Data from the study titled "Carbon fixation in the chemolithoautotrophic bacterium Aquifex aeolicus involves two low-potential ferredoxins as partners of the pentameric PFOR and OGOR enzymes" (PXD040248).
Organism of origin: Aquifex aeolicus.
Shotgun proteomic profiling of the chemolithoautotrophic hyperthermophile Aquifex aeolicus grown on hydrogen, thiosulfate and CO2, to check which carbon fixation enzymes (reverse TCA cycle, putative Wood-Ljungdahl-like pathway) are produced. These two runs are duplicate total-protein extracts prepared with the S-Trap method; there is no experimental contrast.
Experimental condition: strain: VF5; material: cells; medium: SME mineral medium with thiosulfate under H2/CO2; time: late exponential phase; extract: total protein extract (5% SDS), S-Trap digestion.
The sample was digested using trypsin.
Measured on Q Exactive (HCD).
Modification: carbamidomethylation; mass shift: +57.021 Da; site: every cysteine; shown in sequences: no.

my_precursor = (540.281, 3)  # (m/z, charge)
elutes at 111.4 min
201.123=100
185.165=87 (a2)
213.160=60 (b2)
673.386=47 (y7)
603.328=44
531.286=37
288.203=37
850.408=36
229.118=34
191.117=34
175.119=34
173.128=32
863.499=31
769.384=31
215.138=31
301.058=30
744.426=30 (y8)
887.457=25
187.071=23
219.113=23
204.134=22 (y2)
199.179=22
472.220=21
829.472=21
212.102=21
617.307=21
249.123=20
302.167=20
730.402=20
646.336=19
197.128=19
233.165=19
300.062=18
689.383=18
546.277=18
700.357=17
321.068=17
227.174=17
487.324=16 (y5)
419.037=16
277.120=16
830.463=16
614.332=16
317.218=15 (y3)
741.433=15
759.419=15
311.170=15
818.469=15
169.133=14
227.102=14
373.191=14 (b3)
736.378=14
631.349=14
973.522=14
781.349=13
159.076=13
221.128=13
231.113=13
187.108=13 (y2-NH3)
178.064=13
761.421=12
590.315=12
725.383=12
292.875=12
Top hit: VICCLGATAGEGILGK
Reliability: 0.99
Mods: only the fixed ones
Molecular formula: C68H119N19O22S2
Monoisotopic mass: 1617.8218 Da
Bond coverage: 7 of 15
From protein: Type-4 uracil-DNA glycosylase (dplF, O67598)
Residues: 125-140
Taxon: Aquifex aeolicus
Measured neutral mass: 1617.821 Da
Order not fixed by the main ion series: V1-I2, C4-T8, G10-E11, G12-I13, G15-K16